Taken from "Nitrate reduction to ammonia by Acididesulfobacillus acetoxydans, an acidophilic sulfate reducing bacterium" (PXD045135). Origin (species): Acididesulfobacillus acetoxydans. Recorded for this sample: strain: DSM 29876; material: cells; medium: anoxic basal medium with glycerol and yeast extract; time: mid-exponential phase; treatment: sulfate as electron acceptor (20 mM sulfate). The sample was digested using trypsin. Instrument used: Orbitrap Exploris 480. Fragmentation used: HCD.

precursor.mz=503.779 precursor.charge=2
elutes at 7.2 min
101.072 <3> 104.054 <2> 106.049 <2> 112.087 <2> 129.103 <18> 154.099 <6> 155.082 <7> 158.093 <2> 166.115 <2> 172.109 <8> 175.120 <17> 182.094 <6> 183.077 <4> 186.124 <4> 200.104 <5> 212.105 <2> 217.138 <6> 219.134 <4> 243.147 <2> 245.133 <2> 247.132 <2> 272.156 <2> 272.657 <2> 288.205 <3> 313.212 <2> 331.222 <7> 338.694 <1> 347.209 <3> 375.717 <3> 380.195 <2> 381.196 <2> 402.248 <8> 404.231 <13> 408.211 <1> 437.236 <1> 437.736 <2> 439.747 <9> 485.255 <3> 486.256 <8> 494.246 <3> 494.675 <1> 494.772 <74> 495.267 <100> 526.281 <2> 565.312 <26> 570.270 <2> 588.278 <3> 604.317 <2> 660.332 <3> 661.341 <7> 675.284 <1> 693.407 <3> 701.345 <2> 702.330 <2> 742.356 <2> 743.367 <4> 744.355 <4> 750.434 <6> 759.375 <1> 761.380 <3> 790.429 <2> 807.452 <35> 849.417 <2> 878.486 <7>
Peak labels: {"a(1)": 101.072, "immonium R-NH3": 112.087, "y(1)-NH3": 158.093, "a(2)": 172.109, "y(1)": 175.120, "b(2)-H2O": 182.094, "b(2)-NH3": 183.077, "int. GK": 186.124, "b(2)": 200.104, "int. GGK": 243.147, "y(2)": 288.205, "y(5)-NH3^2+": 338.694, "y(5)^2+": 347.209, "y(6)^2+": 375.717, "y(3)": 402.248, "y(7)^2+": 404.231, "b(8)-NH3^2+": 408.211, "y(8)^2+": 439.747, "parent-H2O^2+": 494.772, "parent-NH3^2+": 495.267, "y(4)": 565.312, "b(6)-NH3": 588.278, "y(5)": 693.407, "b(7)-H2O": 701.345, "b(7)-NH3": 702.330, "y(6)": 750.434, "y(7)-NH3": 790.429, "y(7)": 807.452, "y(8)": 878.486}
Ranked matches:
  QAGGKYNLR 0.99
Modified residues: none
Elemental formula: C43H71N15O13
Theoretical neutral mass: 1005.5356 Da
Bond coverage: 8 of 8
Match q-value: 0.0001
Protein match: Pyrroline-5-carboxylate reductase (proC, A0A8S0X5I1)
Protein positions: 43-51
Taxon: Acididesulfobacillus acetoxydans
Observed mass: 1005.543 Da